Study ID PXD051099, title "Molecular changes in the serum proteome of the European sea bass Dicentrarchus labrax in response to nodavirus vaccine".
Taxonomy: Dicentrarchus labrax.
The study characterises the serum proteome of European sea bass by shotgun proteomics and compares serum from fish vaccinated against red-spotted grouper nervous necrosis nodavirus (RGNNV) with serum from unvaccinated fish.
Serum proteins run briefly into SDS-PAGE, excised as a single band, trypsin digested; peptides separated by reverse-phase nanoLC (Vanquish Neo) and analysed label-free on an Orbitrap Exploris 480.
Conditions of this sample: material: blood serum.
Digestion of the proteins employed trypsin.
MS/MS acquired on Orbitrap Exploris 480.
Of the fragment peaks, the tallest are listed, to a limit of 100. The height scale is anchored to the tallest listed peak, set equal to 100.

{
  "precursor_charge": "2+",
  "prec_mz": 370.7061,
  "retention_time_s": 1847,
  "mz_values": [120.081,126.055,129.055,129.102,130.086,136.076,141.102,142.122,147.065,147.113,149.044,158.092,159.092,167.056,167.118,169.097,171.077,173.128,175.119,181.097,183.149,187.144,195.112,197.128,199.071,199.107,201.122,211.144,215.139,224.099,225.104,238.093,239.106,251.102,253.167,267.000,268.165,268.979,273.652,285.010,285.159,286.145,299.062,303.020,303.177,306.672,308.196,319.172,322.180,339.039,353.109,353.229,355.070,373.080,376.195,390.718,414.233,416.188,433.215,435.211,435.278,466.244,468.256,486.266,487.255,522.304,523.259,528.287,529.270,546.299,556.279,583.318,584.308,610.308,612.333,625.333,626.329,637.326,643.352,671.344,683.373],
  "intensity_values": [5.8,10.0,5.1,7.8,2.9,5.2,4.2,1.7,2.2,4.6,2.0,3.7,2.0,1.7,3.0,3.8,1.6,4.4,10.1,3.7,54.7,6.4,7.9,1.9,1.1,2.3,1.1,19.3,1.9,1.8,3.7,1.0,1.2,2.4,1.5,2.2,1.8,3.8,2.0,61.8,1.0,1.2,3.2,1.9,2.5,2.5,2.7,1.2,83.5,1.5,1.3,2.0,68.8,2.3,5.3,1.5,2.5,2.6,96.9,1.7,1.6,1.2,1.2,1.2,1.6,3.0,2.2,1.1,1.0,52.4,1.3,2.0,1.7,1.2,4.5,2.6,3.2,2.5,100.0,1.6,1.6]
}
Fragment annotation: 175.119 -> y1+; 319.172 -> y3+; 376.195 -> y4+; 433.215 -> y5+; 546.299 -> y6+; 273.652 -> y6++; 643.352 -> y7+; 322.180 -> y7++; 195.112 -> b2+; 308.196 -> b3+; 158.092 -> y1-NH3+; 416.188 -> y5-NH3+; 528.287 -> y6-H2O+; 529.270 -> y6-NH3+; 626.329 -> y7-NH3+; 167.118 -> a2+; 183.149 -> int(PI-CO); 211.144 -> int(PI); 268.165 -> int(PIG)
Proposed sequence: PPIGGSGR
Confidence: 0.99
Modifications: none | Error: -0.1 ppm | Backbone bonds with an ion: 6 of 7 | Source protein: Fibrinogen beta chain (fgb, A0A8C4DSN1) | Position in protein: 64-71 | Cleavage: one end was not made by the enzyme | Residues the ladder does not order: S6-G7